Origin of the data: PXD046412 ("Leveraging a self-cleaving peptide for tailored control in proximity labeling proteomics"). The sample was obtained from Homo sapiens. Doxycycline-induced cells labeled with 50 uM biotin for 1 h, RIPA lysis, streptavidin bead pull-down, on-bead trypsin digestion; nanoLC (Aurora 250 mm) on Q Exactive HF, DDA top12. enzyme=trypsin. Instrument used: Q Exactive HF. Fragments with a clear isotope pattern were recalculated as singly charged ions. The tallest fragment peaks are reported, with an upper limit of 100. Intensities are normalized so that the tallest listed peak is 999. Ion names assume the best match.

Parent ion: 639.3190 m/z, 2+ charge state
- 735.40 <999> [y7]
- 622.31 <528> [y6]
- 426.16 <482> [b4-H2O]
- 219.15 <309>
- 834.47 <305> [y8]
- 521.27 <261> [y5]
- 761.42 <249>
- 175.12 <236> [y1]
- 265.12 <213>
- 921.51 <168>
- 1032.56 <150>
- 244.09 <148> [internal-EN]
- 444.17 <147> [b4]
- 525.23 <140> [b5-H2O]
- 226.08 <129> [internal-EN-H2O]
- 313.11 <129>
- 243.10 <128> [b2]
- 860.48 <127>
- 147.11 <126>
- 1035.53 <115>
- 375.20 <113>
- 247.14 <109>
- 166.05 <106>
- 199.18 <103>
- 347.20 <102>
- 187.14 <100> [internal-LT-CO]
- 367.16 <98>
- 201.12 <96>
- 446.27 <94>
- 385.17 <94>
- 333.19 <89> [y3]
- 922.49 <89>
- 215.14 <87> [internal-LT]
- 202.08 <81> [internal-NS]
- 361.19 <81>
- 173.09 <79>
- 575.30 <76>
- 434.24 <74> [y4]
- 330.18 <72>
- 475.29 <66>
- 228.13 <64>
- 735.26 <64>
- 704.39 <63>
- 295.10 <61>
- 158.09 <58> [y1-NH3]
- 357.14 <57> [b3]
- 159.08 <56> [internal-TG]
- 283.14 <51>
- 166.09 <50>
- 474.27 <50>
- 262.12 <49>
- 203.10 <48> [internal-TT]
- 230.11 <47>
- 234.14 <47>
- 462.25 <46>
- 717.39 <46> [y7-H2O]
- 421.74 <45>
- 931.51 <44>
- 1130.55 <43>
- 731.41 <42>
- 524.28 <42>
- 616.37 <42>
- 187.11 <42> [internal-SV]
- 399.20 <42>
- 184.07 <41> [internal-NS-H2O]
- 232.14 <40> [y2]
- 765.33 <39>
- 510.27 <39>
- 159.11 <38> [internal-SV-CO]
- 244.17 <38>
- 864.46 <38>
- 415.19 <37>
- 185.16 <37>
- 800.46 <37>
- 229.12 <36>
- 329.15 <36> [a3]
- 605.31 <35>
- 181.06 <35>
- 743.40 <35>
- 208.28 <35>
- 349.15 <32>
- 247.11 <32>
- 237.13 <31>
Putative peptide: [+42.0106]-AENSVLTSTTGR
Confidence: very strong, 99%
Competing matches: -
PTMs: acetylation on the N-terminus
Calculated mass: 1276.6259 Da
Matched intensity: 50%
Bond coverage: 10 of 11
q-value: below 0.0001
Protein: Protein ECT2 (ECT2, Q9H8V3)
Residues: 2-13
Neutral mass: 1276.623 Da
Residues whose order the peaks leave open: A1-E2